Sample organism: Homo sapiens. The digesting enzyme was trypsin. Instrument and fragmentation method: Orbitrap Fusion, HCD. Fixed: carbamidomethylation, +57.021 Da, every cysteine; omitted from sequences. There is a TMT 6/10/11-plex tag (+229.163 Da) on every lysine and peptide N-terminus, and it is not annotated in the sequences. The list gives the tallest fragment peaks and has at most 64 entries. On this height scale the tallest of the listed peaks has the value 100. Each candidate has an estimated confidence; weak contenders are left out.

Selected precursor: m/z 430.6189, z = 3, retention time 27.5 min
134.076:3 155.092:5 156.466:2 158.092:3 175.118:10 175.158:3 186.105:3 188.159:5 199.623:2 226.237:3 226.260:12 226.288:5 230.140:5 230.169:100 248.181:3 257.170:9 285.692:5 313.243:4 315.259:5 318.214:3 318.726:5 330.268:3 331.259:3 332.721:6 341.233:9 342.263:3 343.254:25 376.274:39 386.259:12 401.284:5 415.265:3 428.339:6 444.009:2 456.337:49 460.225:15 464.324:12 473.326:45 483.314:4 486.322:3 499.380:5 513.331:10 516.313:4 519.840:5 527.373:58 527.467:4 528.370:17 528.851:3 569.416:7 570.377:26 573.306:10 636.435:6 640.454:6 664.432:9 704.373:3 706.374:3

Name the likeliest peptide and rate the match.
LLLAHHK (high)

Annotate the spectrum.
- 376.274: y1 +K
- 513.331: y2 +H
- 257.170: y2(2+)
- 343.254: b1 +L
- 456.337: b2 +L
- 569.416: b3 +L
- 640.454: b4 +A
- 315.259: a1
- 428.339: a2
- 230.169: whole tag

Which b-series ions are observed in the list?
b1, b2, b3 and b4.